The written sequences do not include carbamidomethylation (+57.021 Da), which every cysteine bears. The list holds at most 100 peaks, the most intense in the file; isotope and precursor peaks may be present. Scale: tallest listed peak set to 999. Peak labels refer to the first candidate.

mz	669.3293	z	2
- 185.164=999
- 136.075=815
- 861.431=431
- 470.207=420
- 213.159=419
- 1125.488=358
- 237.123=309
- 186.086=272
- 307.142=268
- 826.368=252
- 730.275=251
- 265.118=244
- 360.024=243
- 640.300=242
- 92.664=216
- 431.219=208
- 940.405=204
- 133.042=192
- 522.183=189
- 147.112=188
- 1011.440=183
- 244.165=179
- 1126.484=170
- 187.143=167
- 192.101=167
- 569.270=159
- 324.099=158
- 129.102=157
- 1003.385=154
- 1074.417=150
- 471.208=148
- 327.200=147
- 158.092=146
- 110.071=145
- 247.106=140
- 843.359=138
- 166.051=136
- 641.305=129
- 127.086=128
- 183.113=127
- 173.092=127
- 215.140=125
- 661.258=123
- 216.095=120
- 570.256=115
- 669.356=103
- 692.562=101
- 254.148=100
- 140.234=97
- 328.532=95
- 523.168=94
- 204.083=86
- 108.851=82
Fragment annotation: y1 (147.112) | y2 (307.142) | y3 (470.207) | y4 (569.270) | y5 (640.300) | y7 (826.368) | y8 (940.405) | y9 (1011.440) | y10 (1125.488) | b2 (213.159) | b3 (327.200) | y1-18 (129.102) | a2 (185.164) | int(NA-28) (158.092) | int(NA) (186.086) | int(YC) (324.099) | immonium C(cam) (133.042) | immonium Y (136.075) | y3 iso1 (471.208) | y5 iso1 (641.305) | y10 iso1 (1126.484)
Candidate peptides:
1) LVNANGEAVYCK: 99%
PTMs: only the fixed ones; Formula: C57H92N16O19S; Calculated monoisotopic mass: 1336.6445 Da; Measured neutral mass: 1336.644 Da; Stretches of unproven order: L1-V2, G6-E7

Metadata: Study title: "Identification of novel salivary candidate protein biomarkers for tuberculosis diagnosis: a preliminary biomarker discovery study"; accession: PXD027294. Taxon: Homo sapiens. Conditions of this sample: material: saliva. The proteins had been digested by trypsin. Spectra were recorded on Q Exactive using HCD fragmentation.